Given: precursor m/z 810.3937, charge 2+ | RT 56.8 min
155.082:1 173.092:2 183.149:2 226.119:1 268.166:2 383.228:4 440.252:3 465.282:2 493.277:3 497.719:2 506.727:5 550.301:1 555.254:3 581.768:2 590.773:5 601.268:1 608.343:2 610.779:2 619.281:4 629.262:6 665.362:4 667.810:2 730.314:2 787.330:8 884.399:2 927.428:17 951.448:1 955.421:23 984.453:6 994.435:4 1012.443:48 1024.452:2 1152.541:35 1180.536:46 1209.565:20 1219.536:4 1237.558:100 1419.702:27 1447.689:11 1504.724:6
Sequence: NGDRGETGPAGPAGPIGP
Confidence: very strong
Alternative assignments: nothing close
Chemical formula: C67H106N22O25 | Calculated monoisotopic mass: 1618.7699 Da | Mass error: +1.8 ppm | Matched intensity: 98% | Cleavages seen: 12 of 17 | Neutral mass: 1618.773 Da | Termini: one end was not made by the enzyme
Fragment assignments:
ion	m/z
b14+	1237.558
b11+	1012.443
b13+	1180.536
a13+	1152.541
a16+	1419.702
b10+	955.421
a14+	1209.565
a10+	927.428
b16+	1447.689
b8+	787.330
a11+	984.453
b17+	1504.724
b6+	629.262
b11++	506.727
b13++	590.773
b14++	619.281
b11-H2O+	994.435
b14-H2O+	1219.536
y4+	383.228
y8+	665.362
internal PAGPIG	493.277
b12++	555.254
y5+	440.252
y2+	173.092
b7+	730.314
b13-H2O++	581.768
y7+	608.343
y3-H2O+	268.166
b11-H2O++	497.719
b14-NH3++	610.779
b15++	667.810
b9+	884.399
a6+	601.268
internal GPA	226.119
y2-H2O+	155.082

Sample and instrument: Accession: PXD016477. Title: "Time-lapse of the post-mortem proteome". Taxonomy: Mus musculus. Conditions of this sample: strain: CBB6F1; material: mandible (dentary); genotype: wild type; treatment: post-mortem at 21 °C; time: 24 h post-mortem. Protease: trypsin. Mass spectrometer used: Q Exactive.